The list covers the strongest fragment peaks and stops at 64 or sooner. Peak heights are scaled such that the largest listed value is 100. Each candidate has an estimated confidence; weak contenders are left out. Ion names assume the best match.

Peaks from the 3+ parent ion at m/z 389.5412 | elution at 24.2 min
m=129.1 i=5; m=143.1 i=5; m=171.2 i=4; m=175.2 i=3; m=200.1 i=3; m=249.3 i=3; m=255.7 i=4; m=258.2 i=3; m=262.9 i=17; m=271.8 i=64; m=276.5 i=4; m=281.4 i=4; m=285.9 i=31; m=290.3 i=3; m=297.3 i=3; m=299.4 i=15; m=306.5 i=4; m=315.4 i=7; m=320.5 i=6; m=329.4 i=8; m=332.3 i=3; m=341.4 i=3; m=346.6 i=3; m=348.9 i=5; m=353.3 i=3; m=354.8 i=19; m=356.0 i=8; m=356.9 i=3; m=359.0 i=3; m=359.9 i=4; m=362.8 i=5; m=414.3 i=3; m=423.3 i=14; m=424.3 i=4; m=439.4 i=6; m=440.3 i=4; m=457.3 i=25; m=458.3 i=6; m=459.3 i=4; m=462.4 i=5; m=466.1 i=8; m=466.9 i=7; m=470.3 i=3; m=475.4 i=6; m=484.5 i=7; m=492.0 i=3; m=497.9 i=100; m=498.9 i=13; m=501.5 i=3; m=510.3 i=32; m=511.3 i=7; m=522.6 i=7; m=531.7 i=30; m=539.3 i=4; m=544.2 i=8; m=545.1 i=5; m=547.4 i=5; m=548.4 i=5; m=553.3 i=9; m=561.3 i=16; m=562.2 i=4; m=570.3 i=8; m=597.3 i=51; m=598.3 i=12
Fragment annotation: 200.1 = b2+, 258.2 = y2-H2O+, 285.9 = b5++, 299.4 = y5++, 329.4 = b6++, 423.3 = y3+, 424.3 = y3+ isotope, 457.3 = b4+, 458.3 = b4+ isotope, 510.3 = y4+, 511.3 = y4+ isotope, 553.3 = b5-NH3+, 570.3 = b5+, 597.3 = y5+, 598.3 = y5+ isotope
Possible identities:
1. AKQELSSFEK (99%)
Modified residues: none
Calculated mass: 1165.5979 Da
Explained intensity: 34%
Bond coverage: 5 of 9
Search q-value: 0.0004
Neutral mass: 1165.602 Da
Residues the ladder does not order: A1-K2, Q3-E4, F8-K10

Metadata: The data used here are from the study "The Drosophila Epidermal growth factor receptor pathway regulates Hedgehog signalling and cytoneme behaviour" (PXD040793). This sample is of Drosophila melanogaster origin. The sample: material: whole larvae; genotype: act-Gal4, Gal80ts > UAS-Ihog-RFP; treatment: RFP-Trap pull-down of Ihog-RFP; time: 18 h transgene expression; extract: RFP-Trap immunoprecipitate. Digest: trypsin. Setup: LTQ Orbitrap Velos, CID. Fragment m/z values are accurate only to about 0.5.